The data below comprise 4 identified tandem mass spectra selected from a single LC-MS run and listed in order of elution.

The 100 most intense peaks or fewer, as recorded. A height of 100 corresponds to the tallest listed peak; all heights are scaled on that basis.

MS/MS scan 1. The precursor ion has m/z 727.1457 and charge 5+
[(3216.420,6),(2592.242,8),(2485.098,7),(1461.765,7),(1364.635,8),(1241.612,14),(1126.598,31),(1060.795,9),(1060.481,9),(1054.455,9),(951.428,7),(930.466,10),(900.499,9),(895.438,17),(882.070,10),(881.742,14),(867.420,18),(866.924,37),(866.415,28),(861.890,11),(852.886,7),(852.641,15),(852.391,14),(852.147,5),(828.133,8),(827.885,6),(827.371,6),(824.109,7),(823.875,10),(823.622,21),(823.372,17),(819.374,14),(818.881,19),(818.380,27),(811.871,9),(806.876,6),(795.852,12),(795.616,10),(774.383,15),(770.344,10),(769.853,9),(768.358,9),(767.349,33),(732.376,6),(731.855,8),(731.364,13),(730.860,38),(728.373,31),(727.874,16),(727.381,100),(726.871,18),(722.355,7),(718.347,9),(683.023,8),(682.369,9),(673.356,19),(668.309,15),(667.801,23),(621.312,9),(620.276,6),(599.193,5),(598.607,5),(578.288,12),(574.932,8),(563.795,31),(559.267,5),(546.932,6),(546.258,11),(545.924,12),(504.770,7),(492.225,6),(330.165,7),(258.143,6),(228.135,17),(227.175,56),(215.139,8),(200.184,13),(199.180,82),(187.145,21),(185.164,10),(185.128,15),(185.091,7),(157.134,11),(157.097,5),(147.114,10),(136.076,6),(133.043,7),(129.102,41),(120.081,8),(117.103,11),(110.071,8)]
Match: LLVQEC(+57.02)M(+15.99)VHDC(+57.02)ADGKKPSSPPEELKFQC(+57.02)GQK, 90%
Fragment annotation:
| m/z | ion |
|---|---|
| 147.114 | y(1) +K |
| 492.225 | y(4) +C(+57.02)GQ |
| 620.276 | y(5) +Q |
| 767.349 | y(6) +F |
| 895.438 | y(7) +K |
| 504.770 | y(8)^2 +L |
| 730.860 | y(12)^2 |
| 774.383 | y(13)^2 +S |
| 866.415 | y(15)^2 +PS |
| 930.466 | y(16)^2 +K |
| 881.742 | y(23)^3 |
| 227.175 | b(2) +LL |
| 129.102 | y(1)-H2O |
| 258.143 | y(2)-NH3 |
| 722.355 | y(12)-NH3^2 |
| 199.180 | a(2) |
| 110.071 | imm(H) |
| 120.081 | imm(F) |
| 133.043 | imm(C(cam)) |
| 200.184 | a(2) iso1 |
| 731.364 | y(12)^2 iso1 |
| 768.358 | y(6) iso1 |
| 866.924 | y(15)^2 iso1 |
| 867.420 | y(15)^2 iso2 |
| 882.070 | y(23)^3 iso1 |

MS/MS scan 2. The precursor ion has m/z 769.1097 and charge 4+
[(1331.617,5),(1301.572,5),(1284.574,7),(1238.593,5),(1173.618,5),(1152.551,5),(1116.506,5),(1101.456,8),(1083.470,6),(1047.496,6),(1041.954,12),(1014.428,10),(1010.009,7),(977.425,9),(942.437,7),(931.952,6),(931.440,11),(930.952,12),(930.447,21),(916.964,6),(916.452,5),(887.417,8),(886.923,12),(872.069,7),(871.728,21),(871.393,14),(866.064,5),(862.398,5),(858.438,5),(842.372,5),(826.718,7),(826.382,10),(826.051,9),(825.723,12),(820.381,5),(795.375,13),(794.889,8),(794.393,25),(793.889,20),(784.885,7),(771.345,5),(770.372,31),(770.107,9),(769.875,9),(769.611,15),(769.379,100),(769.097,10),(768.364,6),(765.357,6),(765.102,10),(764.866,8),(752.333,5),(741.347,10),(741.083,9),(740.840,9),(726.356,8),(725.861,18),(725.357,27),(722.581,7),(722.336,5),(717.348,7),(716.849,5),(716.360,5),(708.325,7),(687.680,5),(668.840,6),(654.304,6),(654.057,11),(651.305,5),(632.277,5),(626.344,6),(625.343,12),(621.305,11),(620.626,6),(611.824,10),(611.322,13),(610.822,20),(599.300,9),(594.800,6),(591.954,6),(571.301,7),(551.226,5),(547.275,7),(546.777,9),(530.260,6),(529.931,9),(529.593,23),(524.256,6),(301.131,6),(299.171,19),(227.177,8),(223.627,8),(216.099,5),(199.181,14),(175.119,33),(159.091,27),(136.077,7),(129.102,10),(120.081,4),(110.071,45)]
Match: LGQYHGDAGDSLSWHNDKPFSTVDRDR, 99%
Fragment annotation:
| m/z | ion |
|---|---|
| 175.119 | y(1) +R |
| 223.627 | y(3)^2 +RD |
| 546.777 | y(9)^2 |
| 610.822 | y(10)^2 +K |
| 725.357 | y(12)^2 +ND |
| 793.889 | y(13)^2 +H |
| 529.593 | y(13)^3 |
| 886.923 | y(14)^2 +W |
| 930.447 | y(15)^2 +S |
| 620.626 | y(15)^3 |
| 1116.506 | y(19)^2 |
| 825.723 | y(22)^3 +GDA |
| 871.393 | y(23)^3 +H |
| 740.840 | y(26)^4 +GQY |
| 299.171 | b(3) +LGQ |
| 599.300 | b(5) +YH |
| 771.345 | b(7) +GD |
| 842.372 | b(8) +A |
| 1014.428 | b(10) +GD |
| 1101.456 | b(11) +S |
| 551.226 | b(11)^2 |
| 1301.572 | b(13) +LS |
| 716.360 | y(12)-H2O^2 |
| 716.849 | y(12)-NH3^2 |
| 784.885 | y(13)-H2O^2 |
| 1083.470 | b(11)-H2O |
| 1284.574 | b(13)-NH3 |
| 571.301 | a(5) |
| 764.866 | precursor-NH3^4 |
| 301.131 | int YH |
| 110.071 | imm(H) |
| 120.081 | imm(F) |
| 136.077 | imm(Y) |
| 159.091 | imm(W) |
| 529.931 | y(13)^3 iso1 |
| 530.260 | y(13)^3 iso2 |
| 547.275 | y(9)^2 iso1 |
| 611.322 | y(10)^2 iso1 |
| 611.824 | y(10)^2 iso2 |
| 717.348 | y(12)-NH3^2 iso1 |
| 725.861 | y(12)^2 iso1 |
| 726.356 | y(12)^2 iso2 |
| 794.393 | y(13)^2 iso1 |
| 794.889 | y(13)^2 iso2 |
| 826.051 | y(22)^3 iso1 |
| 826.382 | y(22)^3 iso2 |
| 826.718 | y(22)^3 iso3 |
| 871.728 | y(23)^3 iso1 |
| 872.069 | y(23)^3 iso2 |
| 887.417 | y(14)^2 iso1 |
| 930.952 | y(15)^2 iso1 |

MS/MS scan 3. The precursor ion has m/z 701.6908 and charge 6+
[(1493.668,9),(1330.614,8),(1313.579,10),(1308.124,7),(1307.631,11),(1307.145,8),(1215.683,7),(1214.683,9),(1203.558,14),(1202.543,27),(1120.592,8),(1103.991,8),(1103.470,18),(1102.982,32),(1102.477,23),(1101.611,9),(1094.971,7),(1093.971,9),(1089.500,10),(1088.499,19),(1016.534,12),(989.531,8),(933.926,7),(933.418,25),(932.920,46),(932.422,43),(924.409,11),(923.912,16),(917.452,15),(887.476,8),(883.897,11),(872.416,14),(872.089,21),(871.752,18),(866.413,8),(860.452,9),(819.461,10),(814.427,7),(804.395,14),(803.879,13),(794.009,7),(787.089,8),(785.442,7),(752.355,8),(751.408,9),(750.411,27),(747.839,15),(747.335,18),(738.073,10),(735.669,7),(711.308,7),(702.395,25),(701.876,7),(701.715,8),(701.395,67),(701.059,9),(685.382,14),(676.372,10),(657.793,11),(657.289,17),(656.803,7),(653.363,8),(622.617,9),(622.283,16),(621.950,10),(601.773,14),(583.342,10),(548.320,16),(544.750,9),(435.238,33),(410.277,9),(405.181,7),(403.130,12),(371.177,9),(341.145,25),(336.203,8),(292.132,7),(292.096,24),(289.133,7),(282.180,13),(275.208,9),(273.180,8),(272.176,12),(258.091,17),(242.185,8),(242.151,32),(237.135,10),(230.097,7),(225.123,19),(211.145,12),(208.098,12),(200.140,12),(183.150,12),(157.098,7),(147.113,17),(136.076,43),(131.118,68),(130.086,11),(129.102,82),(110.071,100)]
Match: LQGSM(+15.99)LKPSSLVVVHPLAKPGADPC(+57.02)LYQNGGC(+57.02)EHIC(+57.02)KK, 90%
Fragment annotation:
| m/z | ion |
|---|---|
| 147.113 | y(1) +K |
| 275.208 | y(2) +K |
| 435.238 | y(3) +C(+57.02) |
| 548.320 | y(4) +I |
| 685.382 | y(5) +H |
| 814.427 | y(6) +E |
| 1088.499 | y(9) +GGC(+57.02) |
| 544.750 | y(9)^2 |
| 1202.543 | y(10) +N |
| 601.773 | y(10)^2 |
| 1330.614 | y(11) +Q |
| 1493.668 | y(12) +Y |
| 747.335 | y(12)^2 |
| 803.879 | y(13)^2 +L |
| 883.897 | y(14)^2 +C(+57.02) |
| 932.422 | y(15)^2 +P |
| 621.950 | y(15)^3 |
| 1102.477 | y(19)^2 |
| 871.752 | y(23)^3 |
| 917.452 | y(24)^3 +H |
| 242.151 | b(2) +LQ |
| 129.102 | y(1)-H2O |
| 130.086 | y(1)-NH3 |
| 1313.579 | y(11)-NH3 |
| 656.803 | y(11)-H2O^2 |
| 657.289 | y(11)-NH3^2 |
| 923.912 | y(15)-NH3^2 |
| 1093.971 | y(19)-NH3^2 |
| 225.123 | b(2)-NH3 |
| 183.150 | int PL-CO |
| 200.140 | int AK |
| 211.145 | int PL |
| 230.097 | int PC(+57.02)-CO |
| 237.135 | int VH |
| 242.185 | int LK |
| 258.091 | int PC(+57.02) |
| 282.180 | int PLA |
| 289.133 | int C(+57.02)K |
| 292.096 | int GSM(+15.99) |
| 292.132 | int YQ |
| 336.203 | int VVH |
| 341.145 | int PGAD |
| 371.177 | int PC(+57.02)L |
| 405.181 | int GSM(+15.99)L |
| 410.277 | int PLAK |
| 583.342 | int PSSLVV |
| 110.071 | imm(H) |
| 136.076 | imm(Y) |
| 622.283 | y(15)^3 iso1 |
| 622.617 | y(15)^3 iso2 |
| 657.793 | y(11)-NH3^2 iso1 |
| 747.839 | y(12)^2 iso1 |
| 872.089 | y(23)^3 iso1 |
| 872.416 | y(23)^3 iso2 |
| 924.409 | y(15)-NH3^2 iso1 |
| 932.920 | y(15)^2 iso1 |
| 933.418 | y(15)^2 iso2 |
| 933.926 | y(15)^2 iso3 |
| 1089.500 | y(9) iso1 |
| 1102.982 | y(19)^2 iso1 |

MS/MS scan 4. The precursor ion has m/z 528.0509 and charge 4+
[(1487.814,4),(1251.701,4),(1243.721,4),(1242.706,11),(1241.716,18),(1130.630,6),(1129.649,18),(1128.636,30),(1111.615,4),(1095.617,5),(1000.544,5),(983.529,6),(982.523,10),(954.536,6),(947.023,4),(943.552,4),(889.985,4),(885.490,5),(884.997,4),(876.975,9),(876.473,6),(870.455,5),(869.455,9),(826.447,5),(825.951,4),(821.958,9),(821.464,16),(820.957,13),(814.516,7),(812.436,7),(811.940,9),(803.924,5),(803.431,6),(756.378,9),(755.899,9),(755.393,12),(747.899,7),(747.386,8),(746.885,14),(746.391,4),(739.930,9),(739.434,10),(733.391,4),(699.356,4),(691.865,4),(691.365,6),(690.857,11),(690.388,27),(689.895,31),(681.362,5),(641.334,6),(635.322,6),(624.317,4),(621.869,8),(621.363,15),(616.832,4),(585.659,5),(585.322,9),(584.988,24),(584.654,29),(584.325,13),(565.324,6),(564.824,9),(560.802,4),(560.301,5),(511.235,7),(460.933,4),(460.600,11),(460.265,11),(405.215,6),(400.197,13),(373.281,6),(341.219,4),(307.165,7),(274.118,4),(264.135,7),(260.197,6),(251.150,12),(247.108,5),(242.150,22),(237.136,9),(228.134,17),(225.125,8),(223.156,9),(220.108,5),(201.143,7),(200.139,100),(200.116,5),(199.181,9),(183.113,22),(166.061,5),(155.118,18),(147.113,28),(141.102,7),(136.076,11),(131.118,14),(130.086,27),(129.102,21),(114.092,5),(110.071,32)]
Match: NLIQYVHLGQEGIRDLIK, 99%
Fragment annotation:
| m/z | ion |
|---|---|
| 147.113 | y(1) +K |
| 260.197 | y(2) +I |
| 373.281 | y(3) +L |
| 814.516 | y(7) |
| 943.552 | y(8) +E |
| 1128.636 | y(10) +GQ |
| 564.824 | y(10)^2 |
| 1241.716 | y(11) +L |
| 621.363 | y(11)^2 |
| 689.895 | y(12)^2 +H |
| 460.265 | y(12)^3 |
| 739.434 | y(13)^2 +V |
| 820.957 | y(14)^2 +Y |
| 884.997 | y(15)^2 +Q |
| 228.134 | b(2) +NL |
| 341.219 | b(3) +I |
| 733.391 | b(13)^2 |
| 129.102 | y(1)-H2O |
| 130.086 | y(1)-NH3 |
| 1111.615 | y(10)-NH3 |
| 876.473 | y(15)-NH3^2 |
| 200.139 | a(2) |
| 223.156 | int HL-CO |
| 237.136 | int VH |
| 242.150 | int IQ |
| 251.150 | int HL |
| 400.197 | int YVH |
| 405.215 | int IQY |
| 110.071 | imm(H) |
| 136.076 | imm(Y) |
| 201.143 | a(2) iso1 |
| 460.600 | y(12)^3 iso1 |
| 460.933 | y(12)^3 iso2 |
| 565.324 | y(10)^2 iso1 |
| 621.869 | y(11)^2 iso1 |
| 739.930 | y(13)^2 iso1 |
| 821.464 | y(14)^2 iso1 |
| 876.975 | y(15)-NH3^2 iso1 |
| 885.490 | y(15)^2 iso1 |
| 1129.649 | y(10) iso1 |

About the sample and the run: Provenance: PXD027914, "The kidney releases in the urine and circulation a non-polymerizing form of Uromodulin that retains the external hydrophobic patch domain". The sample is from Homo sapiens. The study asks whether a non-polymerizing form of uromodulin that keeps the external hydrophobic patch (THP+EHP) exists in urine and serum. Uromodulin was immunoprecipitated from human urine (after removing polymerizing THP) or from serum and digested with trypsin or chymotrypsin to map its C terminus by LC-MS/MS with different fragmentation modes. Experimental condition: material: urine; method: Orbitrap Exploris 480, FAIMS 3 compensation voltages, 180 min gradient. The enzyme used for digestion was trypsin. Ions fragmented via HCD.